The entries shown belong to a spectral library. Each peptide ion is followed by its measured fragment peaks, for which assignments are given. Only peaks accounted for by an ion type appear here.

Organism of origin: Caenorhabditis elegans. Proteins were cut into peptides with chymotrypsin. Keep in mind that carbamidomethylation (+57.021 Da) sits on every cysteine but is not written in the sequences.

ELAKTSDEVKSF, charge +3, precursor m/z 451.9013
<peaks>
(120.081; 42.20) = immonium F
(166.086; 43.19) = y1
(215.139; 60.52) = a2
(225.124; 18.00) = b2-H2O
(235.108; 9.77) = y2-H2O
(243.134; 6.12) = b2
(253.119; 44.39) = y2
(286.104; 10.75) = TSD-H2O internal
(296.161; 7.80) = b3-H2O
(301.188; 8.43) = AKT internal
(304.115; 10.85) = TSD internal
(315.203; 10.70) = VKS internal
(332.109; 17.87) = SDE internal
(344.146; 8.87) = DEV internal
(363.203; 9.56) = y3-H2O
(381.214; 100.00) = y3
(424.257; 9.52) = b4-H2O
(431.178; 10.21) = SDEV internal
(432.210; 17.92) = KTSD internal
(433.157; 27.12) = TSDE internal
(462.271; 7.01) = y4-H2O
(480.283; 33.48) = y4
(525.304; 35.42) = b5-H2O
(591.315; 21.37) = y5-H2O
(609.325; 12.39) = y5
(612.337; 9.58) = b6-H2O
(724.353; 8.99) = y6
(727.363; 33.23) = b7-H2O
(811.384; 10.38) = y7
(894.422; 8.20) = y8-H2O
(912.431; 18.06) = y8
(1040.529; 9.22) = y9
(1111.565; 5.55) = y10
</peaks>
Match confidence: very high, 99%

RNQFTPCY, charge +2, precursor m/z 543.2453
<peaks>
(112.087; 1.81) = immonium R-NH3
(120.081; 19.65) = immonium F
(133.043; 6.27) = immonium C(cam)
(136.076; 22.80) = immonium Y
(182.081; 22.96) = y1
(254.125; 3.47) = b2-NH3
(271.152; 5.30) = b2
(273.643; 2.52) = b4^2+
(315.162; 10.64) = b5-H2O^2+
(324.102; 8.39) = y2-H2O
(342.112; 39.04) = y2
(363.688; 2.53) = b6-H2O^2+
(371.215; 3.97) = a3
(382.184; 3.38) = b3-NH3
(399.210; 20.34) = b3
(439.165; 42.36) = y3
(518.284; 19.08) = a4
(529.252; 2.32) = b4-NH3
(540.212; 3.13) = y4
(546.279; 24.46) = b4
(619.331; 66.70) = a5
(629.316; 36.57) = b5-H2O
(647.326; 100.00) = b5
(876.413; 22.84) = a7
(904.408; 12.03) = b7
</peaks>
Match confidence: very high, 99%

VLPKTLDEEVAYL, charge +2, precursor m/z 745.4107
<peaks>
(132.102; 2.43) = y1
(136.076; 100.00) = immonium Y
(185.165; 34.26) = a2
(213.160; 20.36) = b2
(295.166; 44.25) = y2
(309.192; 1.20) = PKT-H2O internal
(327.203; 3.46) = PKT internal
(330.166; 1.28) = TLD internal
(339.239; 1.37) = LPK internal
(340.151; 1.43) = LDE-H2O internal
(358.161; 1.66) = LDE internal
(366.203; 1.32) = y3
(374.120; 3.65) = DEE internal
(440.288; 4.24) = LPKT internal
(459.208; 1.75) = TLDE internal
(473.189; 2.90) = DEEV internal
(539.356; 3.33) = b5
(555.315; 10.69) = PKTLD internal
(634.430; 2.16) = b6-H2O
(652.441; 3.12) = b6
(684.358; 18.08) = PKTLDE internal
(767.468; 4.11) = b7
(878.497; 1.23) = b8-H2O
(896.510; 9.78) = b8
(997.552; 2.87) = a9
(1007.541; 7.62) = b9-H2O
(1025.552; 74.87) = b9
(1106.609; 1.70) = b10-H2O
(1124.618; 6.82) = b10
(1167.662; 1.35) = a11
(1177.649; 2.81) = b11-H2O
(1195.656; 9.52) = b11
(1277.665; 1.79) = y11
</peaks>
Match confidence: very high, 99%

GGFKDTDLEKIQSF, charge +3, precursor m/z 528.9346
<peaks>
(166.086; 100.00) = y1
(235.108; 9.66) = y2-H2O
(253.118; 42.70) = y2
(262.119; 6.04) = b3
(314.100; 5.00) = DTD-H2O internal
(327.166; 5.81) = KDT-H2O internal
(332.109; 6.09) = DTD internal
(345.177; 7.30) = KDT internal
(361.159; 4.41) = b7^2+
(363.166; 12.62) = y3-H2O
(370.245; 9.07) = KIQ internal
(381.176; 4.37) = y3
(457.281; 6.41) = KIQS internal
(460.205; 14.18) = KDTD internal
(484.315; 4.63) = LEKI internal
(487.231; 7.95) = b5-H2O
(505.241; 21.19) = b5
(588.280; 4.65) = b6-H2O
(605.333; 5.11) = y5-NH3
(606.289; 10.49) = b6
(622.357; 12.82) = y5
(703.304; 13.95) = b7-H2O
(721.316; 77.69) = b7
(734.377; 4.84) = y6-NH3
(751.398; 14.14) = y6
(806.401; 5.82) = a8
(816.384; 4.69) = b8-H2O
(834.399; 16.52) = b8
(945.431; 13.07) = b9-H2O
(963.443; 28.32) = b9
(1091.543; 5.90) = b10
(1186.614; 9.95) = b11-H2O
(1204.633; 4.33) = b11
</peaks>
Match confidence: very high, 99%